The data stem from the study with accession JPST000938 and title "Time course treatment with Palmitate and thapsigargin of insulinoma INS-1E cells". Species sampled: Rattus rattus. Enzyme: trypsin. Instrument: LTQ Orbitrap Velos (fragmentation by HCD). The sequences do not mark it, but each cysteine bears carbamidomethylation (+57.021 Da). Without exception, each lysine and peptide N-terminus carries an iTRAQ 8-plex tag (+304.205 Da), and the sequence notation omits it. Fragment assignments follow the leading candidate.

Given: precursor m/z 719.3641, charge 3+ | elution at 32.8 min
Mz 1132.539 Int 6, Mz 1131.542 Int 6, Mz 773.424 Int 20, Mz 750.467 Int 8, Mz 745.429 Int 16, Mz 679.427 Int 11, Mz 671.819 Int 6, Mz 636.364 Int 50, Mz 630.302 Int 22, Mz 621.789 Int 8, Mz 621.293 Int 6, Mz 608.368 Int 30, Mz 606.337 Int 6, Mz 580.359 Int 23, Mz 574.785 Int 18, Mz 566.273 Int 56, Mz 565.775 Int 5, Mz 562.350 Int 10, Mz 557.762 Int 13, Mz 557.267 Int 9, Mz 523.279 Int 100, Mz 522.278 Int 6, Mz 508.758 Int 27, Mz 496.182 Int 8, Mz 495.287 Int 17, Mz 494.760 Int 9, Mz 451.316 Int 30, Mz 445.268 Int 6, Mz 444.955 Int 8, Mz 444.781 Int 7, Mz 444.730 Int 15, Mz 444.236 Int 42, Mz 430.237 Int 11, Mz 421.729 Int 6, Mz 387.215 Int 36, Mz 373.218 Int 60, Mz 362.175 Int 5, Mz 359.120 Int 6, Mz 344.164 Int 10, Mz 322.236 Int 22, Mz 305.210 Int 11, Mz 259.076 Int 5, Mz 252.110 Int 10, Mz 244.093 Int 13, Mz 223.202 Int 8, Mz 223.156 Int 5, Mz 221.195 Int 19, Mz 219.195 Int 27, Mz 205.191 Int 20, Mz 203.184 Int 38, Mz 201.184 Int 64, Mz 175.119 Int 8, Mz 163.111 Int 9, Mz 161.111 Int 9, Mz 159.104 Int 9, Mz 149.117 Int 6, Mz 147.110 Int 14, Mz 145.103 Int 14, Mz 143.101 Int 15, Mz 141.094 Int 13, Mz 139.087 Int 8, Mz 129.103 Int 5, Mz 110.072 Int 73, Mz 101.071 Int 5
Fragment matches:
y1: 451.316
y2: 580.359
y3: 679.427
y4: 750.467
b1: 523.279
b2: 636.364
b3: 773.424
b3++: 387.215
b4++: 444.236
b5++: 508.758
b6: 1131.542
b6++: 566.273
b7++: 630.302
y2-H2O: 562.350
b6-H2O++: 557.267
b6-NH3++: 557.762
b7-H2O++: 621.293
b7-NH3++: 621.789
a1: 495.287
a2: 608.368
a3: 745.429
int NE: 244.093
int HN: 252.110
int NED: 359.120
int HNED: 496.182
Q immonium: 101.071
H immonium: 110.072
tag ion: 305.210
b6 M+1: 1132.539
Peptide: W(diox)LHNEDQM(ox)AVEK
Confidence in the match: fairly confident, 90%
Modified residues: dioxidation on W1 and oxidation on M8 | Molecular formula: C79[13C]14H146N24[15N]2O30S | Mass error: -5.8 ppm | Explained intensity: 58% | Bonds covered: 11 of 11 | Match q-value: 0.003 | Protein: Transaldolase (Taldo1, Q9EQS0) | Protein positions: 296-307 | Observed mass: 2155.070 Da